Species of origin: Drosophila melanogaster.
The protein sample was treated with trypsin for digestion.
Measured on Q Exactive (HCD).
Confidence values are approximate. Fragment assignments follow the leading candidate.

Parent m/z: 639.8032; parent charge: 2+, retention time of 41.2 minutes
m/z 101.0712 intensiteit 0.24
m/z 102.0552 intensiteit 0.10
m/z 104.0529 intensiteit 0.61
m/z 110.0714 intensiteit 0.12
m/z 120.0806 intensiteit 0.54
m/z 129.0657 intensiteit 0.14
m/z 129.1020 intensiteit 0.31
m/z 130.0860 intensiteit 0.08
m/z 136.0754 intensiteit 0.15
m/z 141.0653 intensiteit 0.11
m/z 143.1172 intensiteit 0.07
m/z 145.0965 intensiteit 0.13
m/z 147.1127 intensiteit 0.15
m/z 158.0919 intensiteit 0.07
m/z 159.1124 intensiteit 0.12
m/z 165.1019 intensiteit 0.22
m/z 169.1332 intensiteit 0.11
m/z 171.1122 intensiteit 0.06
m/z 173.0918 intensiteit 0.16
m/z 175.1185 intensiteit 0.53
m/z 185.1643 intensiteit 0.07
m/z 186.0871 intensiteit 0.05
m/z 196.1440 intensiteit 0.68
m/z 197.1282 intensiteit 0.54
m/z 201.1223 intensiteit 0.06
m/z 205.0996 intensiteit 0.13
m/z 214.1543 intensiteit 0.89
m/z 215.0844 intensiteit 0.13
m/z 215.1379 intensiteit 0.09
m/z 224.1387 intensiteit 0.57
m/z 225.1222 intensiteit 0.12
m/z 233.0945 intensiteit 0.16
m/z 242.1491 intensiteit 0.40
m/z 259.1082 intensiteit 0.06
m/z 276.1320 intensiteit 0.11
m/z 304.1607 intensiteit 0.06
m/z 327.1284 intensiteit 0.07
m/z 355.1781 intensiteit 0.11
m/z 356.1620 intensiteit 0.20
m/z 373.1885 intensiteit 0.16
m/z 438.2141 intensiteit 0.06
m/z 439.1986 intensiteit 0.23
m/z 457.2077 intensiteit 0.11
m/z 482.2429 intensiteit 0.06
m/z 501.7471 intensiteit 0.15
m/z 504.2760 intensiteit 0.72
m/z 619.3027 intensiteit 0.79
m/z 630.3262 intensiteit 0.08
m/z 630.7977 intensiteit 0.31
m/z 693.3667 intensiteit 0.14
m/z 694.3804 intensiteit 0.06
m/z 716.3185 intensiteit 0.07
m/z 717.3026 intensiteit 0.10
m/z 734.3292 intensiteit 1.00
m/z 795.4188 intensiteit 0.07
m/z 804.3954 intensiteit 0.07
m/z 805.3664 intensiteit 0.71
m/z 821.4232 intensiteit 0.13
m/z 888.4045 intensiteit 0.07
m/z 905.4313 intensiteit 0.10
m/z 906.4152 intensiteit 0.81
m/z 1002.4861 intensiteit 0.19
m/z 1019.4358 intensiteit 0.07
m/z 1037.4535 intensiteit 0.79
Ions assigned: 101.0712 a1 | 102.0552 Imm-E | 104.0529 Imm-M | 145.0965 int TA-28 | 158.0919 y1-17 | 173.0918 int TA | 175.1185 y1 | 201.1223 int SL | 205.0996 int MT-28 | 214.1543 a2 | 215.0844 int MT-18 | 224.1387 b2-18 | 225.1222 b2-17 | 233.0945 int MT | 242.1491 b2 | 304.1607 y2 | 355.1781 b3-18 | 356.1620 b3-17 | 373.1885 b3 | 457.2077 b4-17 | 504.2760 y4 | 619.3027 y5 | 630.7977 precursor-18(2+) | 716.3185 y6-18 | 717.3026 y6-17 | 734.3292 y6 | 805.3664 y7 | 888.4045 y8-18 | 906.4152 y8 | 1019.4358 y9-18 | 1037.4535 y9
Peptide: QLMTAN(deam)DSLER
Conf.: almost certain
PTMs: deamidation on N6; Formula: C51H87N15O21S; Theoretical neutral mass: 1277.5922 Da; Matched intensity: 67%; Measured neutral mass: 1277.592 Da; Residues the ladder does not order: Q1-L2, S8-L9